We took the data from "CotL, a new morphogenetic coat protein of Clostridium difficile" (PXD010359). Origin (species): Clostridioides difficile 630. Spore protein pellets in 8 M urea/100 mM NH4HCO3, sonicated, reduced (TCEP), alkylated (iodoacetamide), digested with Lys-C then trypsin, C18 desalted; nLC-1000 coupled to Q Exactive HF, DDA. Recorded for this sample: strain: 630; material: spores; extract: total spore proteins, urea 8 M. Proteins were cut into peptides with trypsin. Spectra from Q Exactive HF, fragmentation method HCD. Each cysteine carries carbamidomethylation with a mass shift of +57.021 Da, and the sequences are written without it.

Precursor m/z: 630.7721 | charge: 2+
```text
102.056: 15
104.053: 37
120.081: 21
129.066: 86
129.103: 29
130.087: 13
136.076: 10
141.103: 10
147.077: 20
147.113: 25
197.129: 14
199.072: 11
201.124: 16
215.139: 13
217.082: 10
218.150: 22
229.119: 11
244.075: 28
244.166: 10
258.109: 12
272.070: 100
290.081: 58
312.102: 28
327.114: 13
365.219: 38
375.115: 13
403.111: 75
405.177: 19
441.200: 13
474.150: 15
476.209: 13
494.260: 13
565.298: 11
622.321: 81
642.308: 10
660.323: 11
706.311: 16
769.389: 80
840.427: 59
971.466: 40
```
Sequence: ECMAFGAEFAK
Est. probability: 0.99
Alternative assignments: none found
PTMs: only the fixed ones | Formula: C55H81N13O17S2 | Monoisotopic mass: 1259.5315 Da | Mass error: -1.5 ppm | Share of listed intensity explained: 77% | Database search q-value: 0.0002 | Protein: Anaerobic nitric oxide reductase flavorubredoxin (FlRd) (FlavoRb) (norV, Q18B19) | Protein positions: 384-394 | Precursor neutral mass: 1259.530 Da
Matched peaks: y1 = 147.11; y2 = 218.15; y3 = 365.22; y4 = 494.26; y5 = 565.30; y6 = 622.32; y7 = 769.39; y8 = 840.43; y9 = 971.47; b2 = 290.08; y1-H2O = 129.10; y1-NH3 = 130.09; y2-NH3 = 201.12; b2-H2O = 272.07; b3-H2O = 403.11; b4-H2O = 474.15; a1 = 102.06; int GA = 129.07; int GAE = 258.11; int FGAE = 405.18; imm M = 104.05; imm F = 120.08